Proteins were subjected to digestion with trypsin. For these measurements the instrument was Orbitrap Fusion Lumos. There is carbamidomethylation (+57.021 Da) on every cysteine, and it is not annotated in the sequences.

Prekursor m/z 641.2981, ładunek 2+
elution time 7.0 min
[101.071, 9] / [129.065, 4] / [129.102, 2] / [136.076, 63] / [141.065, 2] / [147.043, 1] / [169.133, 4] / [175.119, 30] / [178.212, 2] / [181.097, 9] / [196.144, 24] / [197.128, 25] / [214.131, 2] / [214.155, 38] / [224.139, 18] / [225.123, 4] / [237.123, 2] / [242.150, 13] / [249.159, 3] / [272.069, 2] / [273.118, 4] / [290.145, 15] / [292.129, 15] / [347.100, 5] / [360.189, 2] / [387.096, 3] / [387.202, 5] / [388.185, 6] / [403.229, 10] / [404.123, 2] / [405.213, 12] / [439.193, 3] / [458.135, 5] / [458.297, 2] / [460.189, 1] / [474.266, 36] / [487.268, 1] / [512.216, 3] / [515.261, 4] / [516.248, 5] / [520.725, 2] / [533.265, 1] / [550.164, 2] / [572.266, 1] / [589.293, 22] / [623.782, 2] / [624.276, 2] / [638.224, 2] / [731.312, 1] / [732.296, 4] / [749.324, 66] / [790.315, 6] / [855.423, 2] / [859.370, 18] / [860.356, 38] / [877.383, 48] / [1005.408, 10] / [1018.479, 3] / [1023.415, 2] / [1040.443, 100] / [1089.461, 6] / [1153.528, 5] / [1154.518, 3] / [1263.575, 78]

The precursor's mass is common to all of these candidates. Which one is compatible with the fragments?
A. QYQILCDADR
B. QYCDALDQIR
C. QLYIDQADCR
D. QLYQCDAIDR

The answer is QLYQCDAIDR, option D. A count of matched b and y ions gives 6 for A, 4 for B, 8 for C and 13 for D.

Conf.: 99%
Marked peaks: 101.071: a(1); 136.076: Imm-Y; 175.119: y(1); 214.155: a(2); 224.139: b(2)-H2O; 225.123: b(2)-NH3; 242.150: b(2); 273.118: y(2)-NH3; 290.145: y(2); 292.129: internal YQ; 347.100: internal CDA; 387.202: b(3)-H2O; 388.185: b(3)-NH3; 403.229: y(3); 404.123: internal QCD; 405.213: b(3); 439.193: y(7)^2+; 460.189: internal CDAI; 474.266: y(4); 512.216: y(8)-NH3^2+; 515.261: b(4)-H2O; 516.248: b(4)-NH3; 520.725: y(8)^2+; 572.266: y(5)-NH3; 589.293: y(5); 731.312: y(6)-H2O; 732.296: y(6)-NH3; 749.324: y(6); 790.315: b(6)-H2O; 859.370: y(7)-H2O; 860.356: y(7)-NH3; 877.383: y(7); 1023.415: y(8)-NH3; 1040.443: y(8); 1089.461: b(9)-H2O; 1153.528: y(9)